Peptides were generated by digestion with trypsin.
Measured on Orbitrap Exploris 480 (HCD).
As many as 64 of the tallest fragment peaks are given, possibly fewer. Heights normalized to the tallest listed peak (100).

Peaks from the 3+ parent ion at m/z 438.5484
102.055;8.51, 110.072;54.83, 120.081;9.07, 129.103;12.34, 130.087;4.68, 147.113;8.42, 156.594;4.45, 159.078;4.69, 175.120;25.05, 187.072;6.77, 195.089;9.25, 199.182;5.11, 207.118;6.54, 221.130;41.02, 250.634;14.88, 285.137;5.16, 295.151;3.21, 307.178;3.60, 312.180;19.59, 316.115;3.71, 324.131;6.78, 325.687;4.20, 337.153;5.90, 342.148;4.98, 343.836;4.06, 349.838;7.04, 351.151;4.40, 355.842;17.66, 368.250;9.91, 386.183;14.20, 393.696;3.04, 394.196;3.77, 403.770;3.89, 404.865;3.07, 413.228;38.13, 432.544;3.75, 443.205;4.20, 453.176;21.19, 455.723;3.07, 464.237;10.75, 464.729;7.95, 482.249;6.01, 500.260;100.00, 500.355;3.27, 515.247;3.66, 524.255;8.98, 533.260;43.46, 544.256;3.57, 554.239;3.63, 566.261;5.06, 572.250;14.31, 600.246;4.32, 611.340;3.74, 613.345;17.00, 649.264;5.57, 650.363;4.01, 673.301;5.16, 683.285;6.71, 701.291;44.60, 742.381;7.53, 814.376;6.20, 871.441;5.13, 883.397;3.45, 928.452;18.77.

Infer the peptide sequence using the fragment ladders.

The precursor sits at m/z 438.5484 with charge 3+, so the neutral mass is 1312.623 Da.

We read the y series from the C-terminus, starting from water plus a proton (19.018):
y1 175.120: +156.102 = R
y2 312.180: +137.060 = H
y3 413.228: +101.048 = T
y4 500.260: +87.032 = S
y5 613.345: +113.085 = L/I
y6 742.381: +129.036 = E
y7 871.441: +129.060 = E
y8 928.452: +57.011 = G
From the last y ion up to MH+: 385.18 = a gap of unknown composition

b-ion series, N-terminus onward, starting at 1.007 (a proton):
b 386.183: +385.176 = a gap of unknown composition
b 443.205: +57.022 = G
b 572.250: +129.045 = E
b 701.291: +129.041 = E
b 814.376: +113.085 = L/I

These steps get as far as [gap 385.176]GEELSTHR, leaving the gaps open. L = Leu or Ile.

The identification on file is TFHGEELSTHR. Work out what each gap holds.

385.176: TFH, 385.175 by calculation
The peptide's calculated mass is 1312.616 Da.

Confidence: 99%
Peak identities:
ion	m/z
y4	500.260
imm. H	110.072
b6	701.291
y9^2+	533.260
a2	221.130
y3	413.228
y1	175.120
internal HGEE	453.176
y2	312.180
y8	928.452
y9^3+	355.842
y5	613.345
y4^2+	250.634
b5	572.250
b3	386.183
internal HG	195.089
imm. F	120.081
y9-H2O^2+	524.255
imm. E	102.055
y8^2+	464.729
y6	742.381
internal HGE	324.131
internal GE	187.072
b6-H2O	683.285
y3^2+	207.118
b7	814.376
y4-H2O	482.249
a6	673.301
internal FH	285.137
y7	871.441
b6-H2O^2+	342.148
internal GE-CO	159.078
y2^2+	156.594
b6^2+	351.151
b4	443.205
prec-H2O^3+	432.544
internal GEE	316.115
b5-H2O	554.239
y5^2+	307.178
a5	544.256
b8-H2O	883.397
y2-NH3	295.151
y8-H2O^2+	455.723
y10^3+	404.865